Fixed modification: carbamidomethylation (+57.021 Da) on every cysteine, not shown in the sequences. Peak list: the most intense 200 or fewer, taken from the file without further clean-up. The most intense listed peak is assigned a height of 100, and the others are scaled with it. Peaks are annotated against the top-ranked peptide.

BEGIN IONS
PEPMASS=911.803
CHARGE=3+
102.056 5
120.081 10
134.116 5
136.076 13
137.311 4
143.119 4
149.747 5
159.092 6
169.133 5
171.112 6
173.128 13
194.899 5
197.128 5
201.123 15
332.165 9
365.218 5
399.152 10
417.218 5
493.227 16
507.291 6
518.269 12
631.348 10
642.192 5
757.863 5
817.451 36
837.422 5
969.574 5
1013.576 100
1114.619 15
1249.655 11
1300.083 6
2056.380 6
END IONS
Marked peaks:
* 102.056 = E immonium
* 136.076 = Y immonium
* 169.133 = internal-PV-CO
* 173.128 = a2
* 197.128 = internal-PV
* 201.123 = b2
* 399.152 = internal-PDAD
* 417.218 = y4
* 493.227 = b4
* 507.291 = y10(2+)
* 518.269 = y5
* 631.348 = y6
* 817.451 = y8
* 1013.576 = y10
* 1114.619 = y11
Leading candidate: SIEYVLSITPDADNTTPVSVLTAGNR, fairly confident, 90%
Modifications: none | Calculated mass: 2732.3869 Da | Intensity explained: 72% | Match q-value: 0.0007 | Taxon: Trypanosoma brucei | Measured neutral mass: 2732.387 Da | Stretches of unproven order: S1-I2, E3-Y4, V5-T15, P17-V18, S19-V20, A23-R26

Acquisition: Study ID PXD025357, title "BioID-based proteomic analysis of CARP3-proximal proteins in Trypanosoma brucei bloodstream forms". Sample: Trypanosoma brucei. The sample: material: cells; time: bloodstream form. Digestion of the proteins employed trypsin. The mass spectrometer was Q Exactive. Fragments with a clear isotope pattern were recalculated as singly charged ions.